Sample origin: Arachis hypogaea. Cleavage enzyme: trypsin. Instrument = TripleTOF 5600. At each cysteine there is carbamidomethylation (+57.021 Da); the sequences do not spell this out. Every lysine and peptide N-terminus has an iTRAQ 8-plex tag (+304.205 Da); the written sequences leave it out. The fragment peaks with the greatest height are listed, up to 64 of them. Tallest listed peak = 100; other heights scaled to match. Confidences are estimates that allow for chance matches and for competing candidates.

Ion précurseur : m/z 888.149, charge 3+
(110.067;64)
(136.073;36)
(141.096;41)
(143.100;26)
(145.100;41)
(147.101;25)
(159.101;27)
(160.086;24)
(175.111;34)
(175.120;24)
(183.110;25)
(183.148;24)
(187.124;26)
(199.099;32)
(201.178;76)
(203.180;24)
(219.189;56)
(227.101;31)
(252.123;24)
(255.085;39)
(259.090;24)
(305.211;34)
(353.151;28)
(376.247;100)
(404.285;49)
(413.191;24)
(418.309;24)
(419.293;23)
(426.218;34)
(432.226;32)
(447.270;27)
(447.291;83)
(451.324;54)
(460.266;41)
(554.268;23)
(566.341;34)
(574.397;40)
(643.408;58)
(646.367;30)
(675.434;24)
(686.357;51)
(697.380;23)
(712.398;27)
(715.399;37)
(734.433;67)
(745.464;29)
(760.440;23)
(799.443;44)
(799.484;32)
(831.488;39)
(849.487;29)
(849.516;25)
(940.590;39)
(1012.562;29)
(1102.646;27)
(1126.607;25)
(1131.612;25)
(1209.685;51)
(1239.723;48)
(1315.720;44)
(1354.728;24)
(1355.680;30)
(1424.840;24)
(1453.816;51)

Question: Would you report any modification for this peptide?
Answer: Nope.

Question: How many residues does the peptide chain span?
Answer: Peptide length = 21 residues.

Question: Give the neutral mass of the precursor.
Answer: First m/z − 1.00728, then × 3: 2661.425 Da.

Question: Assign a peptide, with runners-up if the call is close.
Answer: AAPVTLTHNVDLNNVLPEWVR - 0.99

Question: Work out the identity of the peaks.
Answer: 175.120 (y1), 305.211 (intact tag), 376.247 (b1), 419.293 (a2), 447.291 (b2), 460.266 (y3), 643.408 (b4), 646.367 (b10-NH3²⁺), 686.357 (y5), 712.398 (b11²⁺), 799.443 (y6), 940.590 (b7-H2O), 1012.562 (y8), 1126.607 (y9), 1209.685 (b9), 1354.728 (y11)

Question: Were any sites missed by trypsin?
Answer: Zero.